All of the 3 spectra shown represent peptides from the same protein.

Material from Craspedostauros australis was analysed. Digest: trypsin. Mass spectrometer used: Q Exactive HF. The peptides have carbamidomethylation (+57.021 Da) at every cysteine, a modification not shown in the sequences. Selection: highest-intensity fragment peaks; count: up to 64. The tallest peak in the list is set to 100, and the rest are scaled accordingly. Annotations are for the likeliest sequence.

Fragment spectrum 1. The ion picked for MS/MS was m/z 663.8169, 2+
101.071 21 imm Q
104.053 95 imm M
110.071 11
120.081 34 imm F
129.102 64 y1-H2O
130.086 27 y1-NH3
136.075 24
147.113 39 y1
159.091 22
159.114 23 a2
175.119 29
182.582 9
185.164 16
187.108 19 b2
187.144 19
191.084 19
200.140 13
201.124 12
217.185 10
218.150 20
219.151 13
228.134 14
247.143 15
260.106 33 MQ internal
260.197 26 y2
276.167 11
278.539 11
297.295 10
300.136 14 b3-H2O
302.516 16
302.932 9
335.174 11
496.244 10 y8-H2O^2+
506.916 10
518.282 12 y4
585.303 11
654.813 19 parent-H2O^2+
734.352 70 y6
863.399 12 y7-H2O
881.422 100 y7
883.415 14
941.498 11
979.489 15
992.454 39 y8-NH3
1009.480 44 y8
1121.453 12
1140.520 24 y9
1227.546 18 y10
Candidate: VSMQFTDEELK (0.99)

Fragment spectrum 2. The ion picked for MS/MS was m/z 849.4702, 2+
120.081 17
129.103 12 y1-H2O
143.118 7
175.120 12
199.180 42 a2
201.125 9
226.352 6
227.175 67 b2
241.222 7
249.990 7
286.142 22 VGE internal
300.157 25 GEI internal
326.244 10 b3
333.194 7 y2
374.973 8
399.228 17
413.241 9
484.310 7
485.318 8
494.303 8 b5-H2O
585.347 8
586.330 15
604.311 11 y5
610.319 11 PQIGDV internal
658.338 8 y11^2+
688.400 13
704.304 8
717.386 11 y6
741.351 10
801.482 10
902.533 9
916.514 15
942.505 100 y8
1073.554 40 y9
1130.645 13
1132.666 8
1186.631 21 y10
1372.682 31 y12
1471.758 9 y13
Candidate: LLVGEIMPQIGDVWK (0.99)

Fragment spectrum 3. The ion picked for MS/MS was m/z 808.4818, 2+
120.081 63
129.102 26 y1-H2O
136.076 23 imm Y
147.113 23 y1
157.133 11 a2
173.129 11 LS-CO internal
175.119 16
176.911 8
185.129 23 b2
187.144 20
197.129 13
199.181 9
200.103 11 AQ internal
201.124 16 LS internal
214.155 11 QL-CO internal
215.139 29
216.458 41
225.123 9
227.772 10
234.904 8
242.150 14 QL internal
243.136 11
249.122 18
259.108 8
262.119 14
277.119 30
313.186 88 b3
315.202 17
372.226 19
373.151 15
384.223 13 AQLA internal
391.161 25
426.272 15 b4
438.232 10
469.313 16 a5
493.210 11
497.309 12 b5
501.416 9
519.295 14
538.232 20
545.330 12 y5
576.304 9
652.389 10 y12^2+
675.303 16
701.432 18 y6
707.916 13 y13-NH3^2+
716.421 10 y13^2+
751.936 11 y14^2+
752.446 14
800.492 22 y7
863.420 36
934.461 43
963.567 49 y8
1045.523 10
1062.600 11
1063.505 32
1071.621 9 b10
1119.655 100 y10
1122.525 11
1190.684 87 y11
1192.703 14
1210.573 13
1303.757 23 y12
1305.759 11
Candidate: LAQLAGVYVRPLSTK (0.99)

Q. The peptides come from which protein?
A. ABC transporter domain-containing protein (CAUS1442_LOCUS6979, A0A7R9ZNJ1).

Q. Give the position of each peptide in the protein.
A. LLVGEIMPQIGDVWK (156-170), VSMQFTDEELK (216-226), LAQLAGVYVRPLSTK (304-318).

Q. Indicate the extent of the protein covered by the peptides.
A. Coverage by residue: 41 of 494 (8%).